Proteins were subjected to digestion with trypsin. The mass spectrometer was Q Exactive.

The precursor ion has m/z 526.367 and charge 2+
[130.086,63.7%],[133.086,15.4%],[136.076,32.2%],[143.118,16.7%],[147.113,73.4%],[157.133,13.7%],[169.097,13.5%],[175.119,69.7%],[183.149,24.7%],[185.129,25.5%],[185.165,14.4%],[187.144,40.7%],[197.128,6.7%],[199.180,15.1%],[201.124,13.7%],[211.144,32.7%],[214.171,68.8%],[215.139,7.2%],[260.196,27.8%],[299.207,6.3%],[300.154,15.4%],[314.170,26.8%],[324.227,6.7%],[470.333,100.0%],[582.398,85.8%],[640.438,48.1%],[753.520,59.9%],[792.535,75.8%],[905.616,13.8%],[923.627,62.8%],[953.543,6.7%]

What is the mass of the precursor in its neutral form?
The m/z less the proton mass (1.00728), all multiplied by 2, is 1050.719 Da.

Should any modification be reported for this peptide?
No.

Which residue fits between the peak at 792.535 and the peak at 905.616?
Here the gap is 113.081, a match for leucine or isoleucine (L/I) with its residue mass of 113.084.

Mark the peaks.
y1 +K at 147.11, y2 +I at 260.20, y4 +PL at 470.33, y6 +GL at 640.44, y7 +L at 753.52, y9 +GI at 923.63, b3 +KGI at 299.21, b6 +LGL at 582.40, b8 +PL at 792.54, b9 +I at 905.62, y1-NH3 at 130.09, b2-NH3 at 169.10, internal LP-CO at 183.15, internal LP at 211.14, internal LPL at 324.23

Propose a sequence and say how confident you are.
KGILGLPLIK
Match probability: 99%